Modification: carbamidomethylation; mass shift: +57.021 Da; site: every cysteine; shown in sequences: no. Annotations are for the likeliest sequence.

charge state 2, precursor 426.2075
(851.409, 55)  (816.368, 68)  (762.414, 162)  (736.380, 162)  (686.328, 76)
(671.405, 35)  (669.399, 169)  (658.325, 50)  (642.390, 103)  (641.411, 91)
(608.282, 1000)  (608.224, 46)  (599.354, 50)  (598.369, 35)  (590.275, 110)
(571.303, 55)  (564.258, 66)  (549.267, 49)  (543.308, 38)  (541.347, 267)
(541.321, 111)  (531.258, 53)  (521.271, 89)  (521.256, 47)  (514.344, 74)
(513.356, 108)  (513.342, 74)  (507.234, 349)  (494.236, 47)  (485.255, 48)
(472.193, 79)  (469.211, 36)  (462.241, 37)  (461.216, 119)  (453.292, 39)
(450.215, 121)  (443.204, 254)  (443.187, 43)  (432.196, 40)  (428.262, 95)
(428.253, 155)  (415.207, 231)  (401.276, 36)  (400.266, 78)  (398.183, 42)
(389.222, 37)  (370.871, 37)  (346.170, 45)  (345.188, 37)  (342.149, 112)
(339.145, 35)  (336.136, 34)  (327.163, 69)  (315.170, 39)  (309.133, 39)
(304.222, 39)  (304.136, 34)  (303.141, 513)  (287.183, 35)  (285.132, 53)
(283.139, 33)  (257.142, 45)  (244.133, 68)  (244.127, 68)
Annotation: y2 +HF at 303.14; y3 +F at 450.22; y4 +G at 507.23; y5 +T at 608.28; y6 +K at 736.38; b2 +DK at 244.13; b5 +TGF at 549.27; b6 +H at 686.33; y5-H2O at 590.28; b3-H2O at 327.16; b5-H2O at 531.26; a5 at 521.27; parent at 851.41; TGFH internal at 443.20
Candidate sequences:
- DKTGFHF [99%]
Molecular formula: C40H54N10O11
Error: +3.6 ppm
Intensity explained: 46%
Protein match: Chymotrypsinogen A (P00766)
Position in protein: 35-41
Peptide ends: one end was not made by the enzyme

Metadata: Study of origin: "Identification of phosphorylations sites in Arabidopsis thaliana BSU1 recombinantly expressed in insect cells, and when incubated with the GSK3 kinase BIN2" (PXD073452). The material is from Arabidopsis thaliana. Enzyme: chymotrypsin.